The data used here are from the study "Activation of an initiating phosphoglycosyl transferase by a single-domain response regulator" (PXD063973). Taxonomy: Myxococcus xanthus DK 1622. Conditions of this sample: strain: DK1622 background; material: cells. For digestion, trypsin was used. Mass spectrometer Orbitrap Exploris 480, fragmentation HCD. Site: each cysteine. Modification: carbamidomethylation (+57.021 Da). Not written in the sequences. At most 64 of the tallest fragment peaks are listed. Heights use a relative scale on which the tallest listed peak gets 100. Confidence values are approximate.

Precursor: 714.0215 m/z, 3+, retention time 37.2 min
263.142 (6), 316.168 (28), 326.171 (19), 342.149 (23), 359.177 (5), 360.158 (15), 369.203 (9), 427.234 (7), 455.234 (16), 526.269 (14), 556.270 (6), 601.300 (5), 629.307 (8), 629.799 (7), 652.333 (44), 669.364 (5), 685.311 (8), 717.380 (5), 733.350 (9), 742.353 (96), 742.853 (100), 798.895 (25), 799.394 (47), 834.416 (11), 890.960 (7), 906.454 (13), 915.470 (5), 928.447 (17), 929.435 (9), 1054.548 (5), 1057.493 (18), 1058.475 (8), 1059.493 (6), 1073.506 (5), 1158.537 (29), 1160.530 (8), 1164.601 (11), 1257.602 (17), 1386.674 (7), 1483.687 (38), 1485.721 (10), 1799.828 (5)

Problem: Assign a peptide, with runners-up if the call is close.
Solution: EVMLALPEVTEEFPWGHR
Probability correct: 0.99

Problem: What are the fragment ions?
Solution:
* 316.17 = MLA internal
* 326.17 = PEV internal
* 342.15 = b3-H2O
* 360.16 = b3
* 369.20 = y3
* 455.23 = b4-H2O
* 526.27 = b5-H2O
* 629.31 = y10 2+
* 652.33 = y5
* 685.31 = y11-NH3 2+
* 733.35 = y12-H2O 2+
* 742.35 = y12 2+
* 742.85 = y12 2+ M+1
* 798.90 = y13 2+
* 799.39 = y6
* 834.42 = y14 2+
* 890.96 = y15 2+
* 928.45 = y7
* 1057.49 = y8
* 1158.54 = y9
* 1257.60 = y10
* 1483.69 = y12

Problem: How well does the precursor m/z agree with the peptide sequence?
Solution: -1.5 ppm, based on a calculated m/z of 714.0226.

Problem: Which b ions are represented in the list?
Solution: b3.

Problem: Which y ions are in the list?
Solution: y3, y5, y6, y7, y8, y9, y10, y12, y13, y14 and y15.